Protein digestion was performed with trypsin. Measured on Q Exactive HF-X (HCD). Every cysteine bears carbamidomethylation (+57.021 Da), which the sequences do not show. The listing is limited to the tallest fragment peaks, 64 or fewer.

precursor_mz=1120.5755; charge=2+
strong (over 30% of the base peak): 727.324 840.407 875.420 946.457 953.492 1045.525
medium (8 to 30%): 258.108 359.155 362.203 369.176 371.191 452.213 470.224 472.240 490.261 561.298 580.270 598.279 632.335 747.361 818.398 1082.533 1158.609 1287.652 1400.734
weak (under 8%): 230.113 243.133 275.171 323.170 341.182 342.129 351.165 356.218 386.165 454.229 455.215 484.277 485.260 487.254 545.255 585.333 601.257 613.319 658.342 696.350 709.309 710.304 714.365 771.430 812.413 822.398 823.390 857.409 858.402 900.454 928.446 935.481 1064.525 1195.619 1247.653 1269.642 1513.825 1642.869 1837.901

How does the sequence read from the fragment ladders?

In neutral form, the 2+ precursor at m/z 1120.5755 has a mass of 2239.136 Da.

Series: y; read from: C-terminus; start: water plus a proton (19.018):
y? 275.171: +256.153 = a gap that may be K + Q (this step gives no order)
y? 362.203: +87.032 = S
y? 490.261: +128.058 = Q
y? 561.298: +71.037 = A
y? 632.335: +71.037 = A
y? 747.361: +115.026 = D
y? 818.398: +71.037 = A
y? 875.420: +57.022 = G
y? 946.457: +71.037 = A
y? 1045.525: +99.068 = V
y? 1158.609: +113.084 = L/I
y? 1287.652: +129.043 = E
y? 1400.734: +113.082 = L/I
y? 1513.825: +113.091 = L/I
y? 1642.869: +129.044 = E
Difference between MH+ and the last y ion: 597.27 = a gap of unknown composition

Stepping through the b ions from the N-terminus, beginning from a proton (1.007):
b? 369.176: +368.169 = a gap of unknown composition
b? 470.224: +101.048 = T
b? 598.279: +128.055 = Q
b? 727.324: +129.045 = E
b? 840.407: +113.083 = L/I
b? 953.492: +113.085 = L/I
b? 1082.533: +129.041 = E
b? 1195.619: +113.086 = L/I

So far the sequence reads [368.169]TQELLELVAGADAAQS[256.153], with masses in place of the unread parts. L stands for leucine or isoleucine, which have the same mass.

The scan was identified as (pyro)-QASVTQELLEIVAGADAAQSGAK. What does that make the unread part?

- (pyro)-QASV: calculated 368.170, observed 368.169
- GAK: calculated 256.154, observed 256.153
Total: 2239.133 Da calculated, 2239.136 Da from the precursor.

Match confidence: 0.99
What each peak is:
230.113 → int(TQ)
243.133 → int(EL)
258.108 → int(QE)
275.171 → y3
341.182 → a4
351.165 → b4-18
356.218 → int(ELL)
359.155 → int(TQE)
362.203 → y4
369.176 → b4
371.191 → int(QEL)
386.165 → int(DAAQ)
452.213 → b5-18
470.224 → b5
472.240 → int(TQEL)
484.277 → int(QELL)
485.260 → int(ELLE)
490.261 → y5
561.298 → y6
580.270 → b6-18
598.279 → b6
632.335 → y7
709.309 → b7-18
710.304 → b7-17
727.324 → b7
747.361 → y8
812.413 → a8
818.398 → y9
822.398 → b8-18
840.407 → b8
857.409 → y10-18
875.420 → y10
928.446 → y11-18
935.481 → b9-18
946.457 → y11
953.492 → b9
1045.525 → y12
1064.525 → b10-18
1082.533 → b10
1158.609 → y13
1195.619 → b11
1269.642 → y14-18
1287.652 → y14
1400.734 → y15
1513.825 → y16
1642.869 → y17